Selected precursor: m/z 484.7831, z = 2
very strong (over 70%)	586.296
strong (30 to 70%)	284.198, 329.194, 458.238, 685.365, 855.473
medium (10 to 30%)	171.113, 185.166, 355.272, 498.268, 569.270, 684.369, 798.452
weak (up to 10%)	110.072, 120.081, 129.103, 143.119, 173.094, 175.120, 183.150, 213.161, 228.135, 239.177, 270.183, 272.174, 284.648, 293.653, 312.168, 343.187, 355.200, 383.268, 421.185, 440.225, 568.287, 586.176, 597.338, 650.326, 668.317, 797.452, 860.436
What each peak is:
175.12 y1
329.19 y3
458.24 y4
586.30 y5
293.65 y5^2
685.37 y6
343.19 y6^2
798.45 y7
855.47 y8
171.11 b2
284.20 b3
383.27 b4
312.17 y3-17
440.23 y4-18
568.29 y5-18
569.27 y5-17
284.65 y5-18^2
143.12 a2
355.27 a4
185.17 int LV-28
213.16 int LV
228.14 int VQ
270.18 int GLV
Peptide call: LGLVQEPGR (very strong)
Formula: C42H73N13O13 | Precursor mass error: +6.8 ppm | Explained intensity: 80% | Neutral mass: 967.552 Da

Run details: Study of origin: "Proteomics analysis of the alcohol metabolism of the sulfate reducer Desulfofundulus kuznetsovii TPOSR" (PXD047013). Biological source: Desulfofundulus sp. TPOSR. Sample details: strain: TPOSR (DSM 110707); genome: GCF_011393055.1; material: cells; treatment: lactate (20 mM) as electron donor; time: mid-exponential phase. The enzyme used for digestion was trypsin. Which instrument and fragmentation? Orbitrap Exploris 480 and HCD.